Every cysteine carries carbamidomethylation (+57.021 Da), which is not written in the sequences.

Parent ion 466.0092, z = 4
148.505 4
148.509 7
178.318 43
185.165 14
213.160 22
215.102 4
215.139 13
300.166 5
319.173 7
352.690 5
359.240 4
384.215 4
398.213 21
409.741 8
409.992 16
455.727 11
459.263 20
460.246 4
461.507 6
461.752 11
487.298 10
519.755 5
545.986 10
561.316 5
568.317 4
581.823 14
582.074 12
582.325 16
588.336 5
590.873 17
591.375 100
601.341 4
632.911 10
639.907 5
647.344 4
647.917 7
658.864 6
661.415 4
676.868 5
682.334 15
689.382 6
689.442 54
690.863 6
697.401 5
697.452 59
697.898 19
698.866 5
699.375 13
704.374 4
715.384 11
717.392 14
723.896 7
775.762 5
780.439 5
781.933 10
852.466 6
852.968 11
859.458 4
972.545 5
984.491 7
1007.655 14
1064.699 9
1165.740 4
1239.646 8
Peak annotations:
mz,ion
319.173,y3 +SGR
859.458,z8
972.545,z9 +L
676.868,z12²⁺ +KDH
781.933,z14²⁺ +LP
715.384,b13²⁺
300.166,c3 +APN
723.896,c13²⁺
780.439,c14²⁺ +L
852.466,c16²⁺ +SG
461.507,precursor-H2O⁴⁺
461.752,precursor-NH3⁴⁺
852.968,c16²⁺ 13C
Assignment: APNLPKDHLMVVNLSGR
Estimated confidence: 0.90
Chemical formula: C81H137N25O23S; Matched intensity: 12%; Bonds covered: 7 of 16; Observed mass: 1860.008 Da; Residues the ladder does not order: A1-N3, L4-P5, K6-H8, M10-N13, S15-G16

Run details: Digestion: trypsin. Note that fragmentation was by EThcD.